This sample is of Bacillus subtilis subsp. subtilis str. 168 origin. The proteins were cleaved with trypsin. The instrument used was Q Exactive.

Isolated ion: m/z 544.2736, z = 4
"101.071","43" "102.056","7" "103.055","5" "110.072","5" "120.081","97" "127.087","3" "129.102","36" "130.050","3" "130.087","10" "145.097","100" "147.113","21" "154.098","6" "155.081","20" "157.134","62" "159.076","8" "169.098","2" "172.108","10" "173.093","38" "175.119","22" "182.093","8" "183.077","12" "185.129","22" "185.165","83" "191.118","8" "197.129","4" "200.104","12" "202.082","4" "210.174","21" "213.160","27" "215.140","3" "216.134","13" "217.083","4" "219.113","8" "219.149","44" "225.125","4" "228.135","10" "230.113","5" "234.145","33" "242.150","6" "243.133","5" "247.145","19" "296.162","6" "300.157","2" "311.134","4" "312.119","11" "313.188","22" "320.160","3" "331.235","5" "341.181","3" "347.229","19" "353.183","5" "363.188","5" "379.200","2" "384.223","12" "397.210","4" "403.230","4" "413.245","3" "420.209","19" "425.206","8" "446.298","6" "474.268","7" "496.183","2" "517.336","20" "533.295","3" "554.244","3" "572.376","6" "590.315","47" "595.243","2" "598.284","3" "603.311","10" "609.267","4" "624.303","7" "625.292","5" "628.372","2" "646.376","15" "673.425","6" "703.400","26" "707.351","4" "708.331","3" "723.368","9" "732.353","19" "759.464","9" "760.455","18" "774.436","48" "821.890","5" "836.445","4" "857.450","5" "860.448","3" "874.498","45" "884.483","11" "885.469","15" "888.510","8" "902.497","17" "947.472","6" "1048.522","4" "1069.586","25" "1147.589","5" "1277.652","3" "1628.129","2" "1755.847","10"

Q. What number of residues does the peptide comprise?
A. The peptide has 19 residues.

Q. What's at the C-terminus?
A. Arginine (R).

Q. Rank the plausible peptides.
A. TAFVLNDHEVTSKEEALDR
Reliability: very high, 99%

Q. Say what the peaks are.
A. 145.097 a2, 120.081 imm. F, 173.093 b2, 175.119 y1, 155.081 b2-H2O, 732.353 y6, 603.311 y5, 1755.847 y15, 102.056 imm. E, 474.268 y4, 947.472 y8, 110.072 imm. H, 1147.589 y10, 821.890 y14++, 1048.522 y9, 403.230 y3, 707.351 y12++, 320.160 b3, 860.448 y7, 300.157 internal-ALD

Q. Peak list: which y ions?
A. y1, y3, y4, y5, y6, y7, y8, y9, y10, y12, y14 and y15.